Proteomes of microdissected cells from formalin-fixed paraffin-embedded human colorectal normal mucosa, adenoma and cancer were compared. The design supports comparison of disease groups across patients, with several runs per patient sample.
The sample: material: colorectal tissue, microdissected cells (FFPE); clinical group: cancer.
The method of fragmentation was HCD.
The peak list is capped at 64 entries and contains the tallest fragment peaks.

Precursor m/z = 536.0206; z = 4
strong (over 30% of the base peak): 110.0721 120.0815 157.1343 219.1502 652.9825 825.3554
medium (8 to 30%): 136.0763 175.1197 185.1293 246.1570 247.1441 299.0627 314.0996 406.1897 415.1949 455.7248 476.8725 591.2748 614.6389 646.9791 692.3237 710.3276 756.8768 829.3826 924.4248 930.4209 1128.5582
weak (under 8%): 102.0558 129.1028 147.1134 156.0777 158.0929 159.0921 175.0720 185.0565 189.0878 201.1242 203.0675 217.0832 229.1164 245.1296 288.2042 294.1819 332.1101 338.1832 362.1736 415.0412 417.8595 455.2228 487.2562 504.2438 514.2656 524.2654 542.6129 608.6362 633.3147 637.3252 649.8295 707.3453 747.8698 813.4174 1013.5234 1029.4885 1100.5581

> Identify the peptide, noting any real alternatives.
1) AIDSELVDRDVVHTSEEAR	very high, 99%

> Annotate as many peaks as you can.
102.0558 (immonium E), 110.0721 (immonium H), 157.1343 (a2), 158.0929 (y1-NH3), 175.1197 (y1), 185.1293 (b2), 246.1570 (y2), 314.0996 (internal-DSE-H2O), 332.1101 (internal-DSE), 338.1832 (internal-VHT), 406.1897 (y7-H2O²⁺), 415.1949 (y7²⁺), 455.7248 (y8-H2O²⁺), 504.2438 (y4), 514.2656 (y9²⁺), 542.6129 (y14³⁺), 591.2748 (y5), 614.6389 (y16³⁺), 649.8295 (y11²⁺), 652.9825 (y17³⁺), 692.3237 (y6), 707.3453 (y12²⁺), 747.8698 (y13-H2O²⁺), 756.8768 (y13²⁺), 813.4174 (y14²⁺), 829.3826 (y7)